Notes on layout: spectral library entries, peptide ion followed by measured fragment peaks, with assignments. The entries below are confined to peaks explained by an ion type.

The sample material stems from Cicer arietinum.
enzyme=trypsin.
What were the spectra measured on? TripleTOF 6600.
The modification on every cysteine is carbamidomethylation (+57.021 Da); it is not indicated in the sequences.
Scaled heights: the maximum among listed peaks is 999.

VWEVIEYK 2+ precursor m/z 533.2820
129.101	466	y1-H2O+
130.086	133	y1-NH3+
159.091	200	immonium W
258.159	333	a2+
286.157	333	b2+
310.175	489	y2+
415.203	266	b3+
514.263	200	b4+
552.304	333	y4+
651.365	266	y5+
780.411	999	y6+
966.498	333	y7+
Confidence: very high, 99%

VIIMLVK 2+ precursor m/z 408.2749
147.113	153	y1+
185.165	456	a2+
213.161	280	b2+
245.130	147	IM internal
246.180	204	y2+
302.197	51	y5++
326.242	77	b3+
359.269	128	y3+
457.280	51	b4+
490.308	204	y4+
603.393	999	y5+
716.475	439	y6+
Confidence: very high, 99%

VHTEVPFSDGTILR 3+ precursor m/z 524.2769
120.080	199	immonium F
175.119	99	y1+
197.126	75	VP internal
203.065	87	SD internal
217.132	99	PF-CO internal
237.133	124	b2+
245.130	37	PF internal
288.204	37	y2+
332.175	174	b6++
368.156	50	HTE internal
401.284	161	y3+
447.184	87	PFSD internal
449.220	99	b8++
467.223	287	b4+
494.260	50	y9-H2O++
502.339	139	y4+
518.280	62	precursor-H2O+++
538.297	161	a5+
548.286	174	b5-H2O+
559.357	726	y5+
566.291	999	b5+
656.380	62	y6-H2O+
663.353	87	b6+
674.383	483	y6+
743.399	150	y7-H2O+
761.412	879	y7+
810.416	161	b7+
879.441	25	b8-H2O+
890.472	88	y8-H2O+
897.440	26	b8+
908.486	161	y8+
1005.534	80	y9+
1334.704	11	y12+
Confidence: very high, 99%